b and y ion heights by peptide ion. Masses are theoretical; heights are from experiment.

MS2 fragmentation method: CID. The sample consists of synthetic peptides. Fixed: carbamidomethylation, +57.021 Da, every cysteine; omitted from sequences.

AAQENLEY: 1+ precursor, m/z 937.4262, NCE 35
311.124|20 <y_2>,
400.183|40 <b_4>,
514.226|80 <b_5>,
538.251|30 <y_4>,
627.310|630 <b_6>,
667.293|60 <y_5>,
756.352|1000 <b_7>,
795.352|120 <y_6>

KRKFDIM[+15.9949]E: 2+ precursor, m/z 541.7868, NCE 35
285.203|33 <b_2>,
295.096|244 <y_2>,
338.200|22 <b_5 2+>,
394.742|144 <b_6 2+>,
408.180|422 <y_3>,
413.298|133 <b_3>,
468.260|1000 <b_7 2+>,
477.739|422 <y_7 2+>,
523.207|178 <y_4>,
560.367|100 <b_4>,
670.275|22 <y_5>,
675.394|789 <b_5>,
788.478|322 <b_6>,
798.370|144 <y_6>,
935.513|44 <b_7>,
954.471|44 <y_7>

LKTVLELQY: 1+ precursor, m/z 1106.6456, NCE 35
423.224|20 <y_3>,
442.302|30 <b_4>,
552.266|20 <y_4>,
555.386|80 <b_5>,
665.350|40 <y_5>,
684.429|260 <b_6>,
764.419|30 <y_6>,
797.513|600 <b_7>,
865.467|10 <y_7>,
925.572|1000 <b_8>,
993.562|20 <y_8>

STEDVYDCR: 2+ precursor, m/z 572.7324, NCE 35
175.119|20 <y_1>,
189.087|40 <b_2>,
318.130|40 <b_3>,
335.150|210 <y_2>,
414.171|10 <y_6 2+>,
433.157|100 <b_4>,
450.177|310 <y_3>,
478.693|100 <y_7 2+>,
529.216|60 <y_8 2+>,
532.225|310 <b_5>,
613.240|1000 <y_4>,
695.288|80 <b_6>,
712.308|160 <y_5>,
810.315|90 <b_7>,
827.335|280 <y_6>,
956.378|240 <y_7>,
970.346|20 <b_8>

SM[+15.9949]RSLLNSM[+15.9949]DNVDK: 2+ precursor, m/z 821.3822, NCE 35
262.140|143 <y_2>,
475.251|1000 <y_4>,
590.278|143 <y_5>,
591.292|286 <b_5>,
690.816|286 <b_12 2+>,
704.376|571 <b_6>,
748.329|714 <b_13 2+>,
938.388|286 <y_8>,
1052.486|143 <b_9>,
1167.513|857 <b_10>,
1380.625|286 <b_12>,
1495.652|428 <b_13>

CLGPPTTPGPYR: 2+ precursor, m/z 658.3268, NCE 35
274.122|170 <b_2>,
331.143|230 <b_3>,
428.196|30 <b_4>,
435.235|30 <y_3>,
444.732|70 <y_8 2+>,
492.257|20 <y_4>,
493.259|1000 <y_9 2+>,
521.769|330 <y_10 2+>,
525.249|20 <b_5>,
578.311|40 <y_11 2+>,
589.309|670 <y_5>,
626.297|110 <b_6>,
690.357|150 <y_6>,
727.344|280 <b_7>,
791.405|40 <y_7>,
881.419|20 <b_9>,
888.457|200 <y_8>,
985.510|490 <y_9>,
1042.532|900 <y_10>,
1141.535|40 <b_11>

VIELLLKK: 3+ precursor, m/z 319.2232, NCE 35
147.113|40 <y_1>,
213.160|210 <b_2>,
275.208|20 <y_2>,
307.734|50 <y_5 2+>,
342.202|10 <b_3>,
372.255|1000 <y_6 2+>,
388.292|60 <y_3>,
428.797|940 <y_7 2+>,
455.286|20 <b_4>,
501.376|30 <y_4>,
614.460|20 <y_5>